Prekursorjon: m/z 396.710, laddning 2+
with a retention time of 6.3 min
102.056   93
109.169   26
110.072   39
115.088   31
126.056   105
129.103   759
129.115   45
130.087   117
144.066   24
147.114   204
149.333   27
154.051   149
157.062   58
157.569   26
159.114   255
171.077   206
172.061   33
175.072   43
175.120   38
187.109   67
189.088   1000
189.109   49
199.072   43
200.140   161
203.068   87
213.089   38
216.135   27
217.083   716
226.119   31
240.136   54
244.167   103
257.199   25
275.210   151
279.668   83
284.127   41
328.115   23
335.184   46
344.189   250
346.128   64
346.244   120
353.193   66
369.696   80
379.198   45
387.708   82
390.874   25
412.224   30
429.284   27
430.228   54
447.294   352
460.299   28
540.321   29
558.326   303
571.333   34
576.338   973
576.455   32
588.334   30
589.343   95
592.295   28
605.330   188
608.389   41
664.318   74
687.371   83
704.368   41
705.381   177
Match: SEETAKK
Estimated probability: 0.99
Alternative assignments: none
PTMs: none
Theoretical neutral mass: 791.4025 Da
Backbone bonds with an ion: 6 of 6
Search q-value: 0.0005
Peak annotations: 102.056 (imm(E)), 129.103 (y1-H2O), 130.087 (y1-NH3), 147.114 (y1), 189.088 (a2), 199.072 (b2-H2O), 200.140 (internal-AK), 217.083 (b2), 257.199 (y2-H2O), 275.210 (y2), 279.668 (y5-H2O²⁺), 328.115 (b3-H2O), 344.189 (y6-H2O²⁺), 346.128 (b3), 346.244 (y3), 353.193 (y6²⁺), 387.708 (parent-H2O²⁺), 429.284 (y4-H2O), 447.294 (y4), 558.326 (y5-H2O), 576.338 (y5), 687.371 (y6-H2O), 705.381 (y6)

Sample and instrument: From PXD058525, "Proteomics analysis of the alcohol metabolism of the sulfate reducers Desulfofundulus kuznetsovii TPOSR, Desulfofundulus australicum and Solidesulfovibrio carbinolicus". The digesting enzyme was trypsin. The spectra come from Orbitrap Exploris 480, and fragmentation was by HCD.